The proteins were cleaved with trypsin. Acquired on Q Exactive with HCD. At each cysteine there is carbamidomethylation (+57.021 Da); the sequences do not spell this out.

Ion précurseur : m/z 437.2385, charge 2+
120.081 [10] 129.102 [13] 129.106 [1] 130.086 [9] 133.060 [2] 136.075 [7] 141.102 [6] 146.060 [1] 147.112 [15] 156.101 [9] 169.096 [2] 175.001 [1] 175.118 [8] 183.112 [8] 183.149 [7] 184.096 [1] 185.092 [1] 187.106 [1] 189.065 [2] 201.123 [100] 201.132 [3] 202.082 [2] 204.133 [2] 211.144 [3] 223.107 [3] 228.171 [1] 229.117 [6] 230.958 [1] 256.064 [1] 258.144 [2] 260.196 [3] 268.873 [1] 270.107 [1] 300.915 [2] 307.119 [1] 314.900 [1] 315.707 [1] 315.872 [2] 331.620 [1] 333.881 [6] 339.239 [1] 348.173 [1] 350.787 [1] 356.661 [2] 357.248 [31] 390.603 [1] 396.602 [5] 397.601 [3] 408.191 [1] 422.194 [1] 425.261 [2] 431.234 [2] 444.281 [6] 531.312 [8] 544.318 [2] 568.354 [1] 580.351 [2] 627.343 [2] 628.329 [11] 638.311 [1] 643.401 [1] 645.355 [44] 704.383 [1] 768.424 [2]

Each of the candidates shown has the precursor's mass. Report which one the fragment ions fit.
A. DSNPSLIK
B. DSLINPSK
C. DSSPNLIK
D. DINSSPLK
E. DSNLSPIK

(D)
Count the b and y ions that match: 2 for A, 1 for B, 2 for C, 7 for D and 4 for E.

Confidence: 99%
Fragment annotation: 201.123 = a2 | 645.355 = y6 | 357.248 = y3 | 147.112 = y1 | 129.102 = y1-18 | 628.329 = y6-17 | 130.086 = y1-17 | 531.312 = y5 | 183.149 = int(PL-28) | 444.281 = y4 | 229.117 = b2 | 260.196 = y2 | 211.144 = int(PL) | 627.343 = y6-18 | 202.082 = int(NS) | 185.092 = int(SP) | 339.239 = y3-18